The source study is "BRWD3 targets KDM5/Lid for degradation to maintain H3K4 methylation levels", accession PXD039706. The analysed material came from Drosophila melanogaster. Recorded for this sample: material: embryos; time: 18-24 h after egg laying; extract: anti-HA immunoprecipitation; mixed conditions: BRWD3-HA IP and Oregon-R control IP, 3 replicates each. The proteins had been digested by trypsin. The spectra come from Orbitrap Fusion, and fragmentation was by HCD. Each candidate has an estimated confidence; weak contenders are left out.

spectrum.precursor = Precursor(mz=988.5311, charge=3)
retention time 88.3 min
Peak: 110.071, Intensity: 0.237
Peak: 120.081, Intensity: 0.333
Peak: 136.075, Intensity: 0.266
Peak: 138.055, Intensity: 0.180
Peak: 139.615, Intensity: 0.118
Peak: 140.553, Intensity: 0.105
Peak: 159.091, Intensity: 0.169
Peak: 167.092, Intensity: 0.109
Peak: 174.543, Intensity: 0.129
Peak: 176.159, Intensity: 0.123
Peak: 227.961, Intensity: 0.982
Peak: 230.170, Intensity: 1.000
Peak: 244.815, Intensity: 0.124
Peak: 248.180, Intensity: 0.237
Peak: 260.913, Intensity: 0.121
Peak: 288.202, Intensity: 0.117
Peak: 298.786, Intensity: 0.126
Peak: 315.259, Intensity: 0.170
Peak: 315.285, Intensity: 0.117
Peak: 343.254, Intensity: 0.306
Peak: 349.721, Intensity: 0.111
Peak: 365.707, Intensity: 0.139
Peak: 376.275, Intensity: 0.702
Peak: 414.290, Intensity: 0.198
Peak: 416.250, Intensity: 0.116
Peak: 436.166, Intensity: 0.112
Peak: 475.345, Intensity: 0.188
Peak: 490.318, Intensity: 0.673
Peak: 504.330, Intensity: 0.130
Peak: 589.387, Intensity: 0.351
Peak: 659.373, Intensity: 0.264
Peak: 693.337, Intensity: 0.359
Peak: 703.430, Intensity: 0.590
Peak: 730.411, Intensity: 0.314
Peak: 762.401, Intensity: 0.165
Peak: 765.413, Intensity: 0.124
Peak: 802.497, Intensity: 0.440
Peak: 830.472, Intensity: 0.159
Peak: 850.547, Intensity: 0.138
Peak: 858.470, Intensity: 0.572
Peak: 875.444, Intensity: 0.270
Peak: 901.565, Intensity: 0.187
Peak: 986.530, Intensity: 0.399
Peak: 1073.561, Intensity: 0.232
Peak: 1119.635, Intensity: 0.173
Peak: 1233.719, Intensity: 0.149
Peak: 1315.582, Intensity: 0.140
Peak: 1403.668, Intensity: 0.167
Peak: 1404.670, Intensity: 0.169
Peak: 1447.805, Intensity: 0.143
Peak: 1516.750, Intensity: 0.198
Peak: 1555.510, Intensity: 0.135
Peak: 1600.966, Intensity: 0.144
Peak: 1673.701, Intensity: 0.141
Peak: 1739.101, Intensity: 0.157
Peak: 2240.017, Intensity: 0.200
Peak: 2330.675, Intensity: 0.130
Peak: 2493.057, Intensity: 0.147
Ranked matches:
- [TMT6plex]-IAMNAQQSGTGDIGSALMSVVNVNK[TMT6plex] (confidence 99%)
Modifications: a TMT 6/10/11-plex tag on the N-terminus and a TMT 6/10/11-plex tag on K25 | Chemical formula: C119[13C]8H217N33[15N]2O41S2 | Mass error: +3.1 ppm | Matched intensity: 52% | Backbone bonds with an ion: 16 of 24 | Precursor neutral mass: 2962.571 Da
Ion assignments:
230.170  tag ion
315.259  a(1)
343.254  b(1)
376.275  y(1)
414.290  b(2)
490.318  y(2)
589.387  y(3)
659.373  b(4)
703.430  y(4)
730.411  b(5)
802.497  y(5)
830.472  a(6)
858.470  b(6)
901.565  y(6)
986.530  b(7)
1073.561  b(8)
1119.635  y(8)
1403.668  b(12)
1404.670  b(12) isotope
1447.805  y(12)
1516.750  b(13)